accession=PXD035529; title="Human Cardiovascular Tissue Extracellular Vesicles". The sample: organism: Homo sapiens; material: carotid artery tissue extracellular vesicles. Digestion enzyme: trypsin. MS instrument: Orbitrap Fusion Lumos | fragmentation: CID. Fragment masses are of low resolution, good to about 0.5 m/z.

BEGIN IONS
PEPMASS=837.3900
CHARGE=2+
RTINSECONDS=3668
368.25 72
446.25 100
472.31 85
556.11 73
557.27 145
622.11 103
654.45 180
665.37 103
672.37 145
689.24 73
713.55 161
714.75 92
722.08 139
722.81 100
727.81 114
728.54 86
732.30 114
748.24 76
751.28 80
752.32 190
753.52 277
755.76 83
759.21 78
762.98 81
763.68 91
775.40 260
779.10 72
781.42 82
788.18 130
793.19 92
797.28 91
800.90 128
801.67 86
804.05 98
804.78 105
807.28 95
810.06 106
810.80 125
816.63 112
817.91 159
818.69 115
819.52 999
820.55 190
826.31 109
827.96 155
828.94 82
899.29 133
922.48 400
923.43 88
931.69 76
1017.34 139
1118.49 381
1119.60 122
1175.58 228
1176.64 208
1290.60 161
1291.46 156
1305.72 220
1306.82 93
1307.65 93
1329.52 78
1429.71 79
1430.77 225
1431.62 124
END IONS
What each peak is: 922.48 = y8; 1118.49 = y10; 775.40 = y7; 1175.58 = y11; 1176.64 = y11 iso1; 752.32 = b7; 1290.60 = y12; 1291.46 = y12 iso1; 899.29 = b8; 1119.60 = y10 iso1; 446.25 = y4; 923.43 = y8 iso1; 1329.52 = b12; 556.11 = b5
Interpretation: GM(diox)YDGPVFDLTTTPK
Posterior probability: 85%
Other candidates: none
Monoisotopic mass: 1672.7654 Da; Precursor error: +0.0 ppm; Matched intensity: 28%; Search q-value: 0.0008; Taxon: Homo sapiens; Order not fixed by the main ion series: G1-Y3, P6-V7, D9-T11, T13-K15